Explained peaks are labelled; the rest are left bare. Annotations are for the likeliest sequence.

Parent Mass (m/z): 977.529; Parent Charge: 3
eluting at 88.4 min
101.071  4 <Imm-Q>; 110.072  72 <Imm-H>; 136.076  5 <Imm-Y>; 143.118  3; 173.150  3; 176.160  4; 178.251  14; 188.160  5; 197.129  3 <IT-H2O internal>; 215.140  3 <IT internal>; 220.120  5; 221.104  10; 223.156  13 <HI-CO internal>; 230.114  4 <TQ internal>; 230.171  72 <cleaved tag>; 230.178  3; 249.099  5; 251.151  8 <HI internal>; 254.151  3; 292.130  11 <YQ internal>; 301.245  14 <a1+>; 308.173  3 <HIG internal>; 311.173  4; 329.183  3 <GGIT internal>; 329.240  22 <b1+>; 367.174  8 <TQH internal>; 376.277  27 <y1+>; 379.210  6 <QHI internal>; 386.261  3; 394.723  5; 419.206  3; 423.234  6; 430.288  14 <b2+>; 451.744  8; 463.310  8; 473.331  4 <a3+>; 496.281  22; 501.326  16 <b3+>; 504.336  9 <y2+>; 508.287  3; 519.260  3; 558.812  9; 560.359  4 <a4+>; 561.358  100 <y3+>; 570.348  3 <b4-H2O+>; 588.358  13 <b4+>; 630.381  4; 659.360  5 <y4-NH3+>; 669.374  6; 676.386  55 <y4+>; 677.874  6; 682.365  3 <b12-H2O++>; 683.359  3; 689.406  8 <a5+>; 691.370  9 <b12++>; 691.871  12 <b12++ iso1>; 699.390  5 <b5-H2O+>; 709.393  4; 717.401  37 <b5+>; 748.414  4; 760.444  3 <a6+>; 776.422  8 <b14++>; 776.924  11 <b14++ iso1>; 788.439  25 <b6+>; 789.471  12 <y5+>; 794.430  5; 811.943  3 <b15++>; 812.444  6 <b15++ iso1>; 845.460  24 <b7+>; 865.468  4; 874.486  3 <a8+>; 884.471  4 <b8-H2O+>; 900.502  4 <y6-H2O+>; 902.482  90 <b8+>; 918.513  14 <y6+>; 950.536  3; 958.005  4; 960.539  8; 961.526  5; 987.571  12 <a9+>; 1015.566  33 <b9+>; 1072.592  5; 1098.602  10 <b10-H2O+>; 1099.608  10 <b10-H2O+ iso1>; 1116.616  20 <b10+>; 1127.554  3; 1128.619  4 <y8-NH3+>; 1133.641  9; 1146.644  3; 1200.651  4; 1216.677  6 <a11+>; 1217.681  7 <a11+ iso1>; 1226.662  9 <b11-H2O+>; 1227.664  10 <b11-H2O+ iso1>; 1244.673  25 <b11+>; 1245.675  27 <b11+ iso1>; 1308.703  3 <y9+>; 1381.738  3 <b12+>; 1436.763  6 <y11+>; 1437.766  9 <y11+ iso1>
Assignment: [+229.1629]-VTASEAGGITQHIGAYQVEIN[+0.9840]GQK[+229.1629]
Probability correct: 0.99
Mods: a TMT 6/10/11-plex tag on the N-terminus, deamidation on N21 and a TMT 6/10/11-plex tag on K24 | Intensity explained: 83% | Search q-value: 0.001 | Protein match: Translation initiation factor IF-2 (infB, Q24UI6) | Position in protein: 498-521 | Protein's organism: Desulfitobacterium hafniense | Observed mass: 2929.565 Da | Order taken from the database: Y16-V18

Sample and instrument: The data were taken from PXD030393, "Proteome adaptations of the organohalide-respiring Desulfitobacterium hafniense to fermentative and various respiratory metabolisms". Biological source: Desulfitobacterium hafniense DCB-2. Conditions of this sample: strain: DCB-2; material: cells; extract: OFF-Gel peptide fraction; fraction: 02. The peptides come from proteins digested with trypsin. How were the spectra acquired? On Orbitrap Fusion Lumos, using HCD.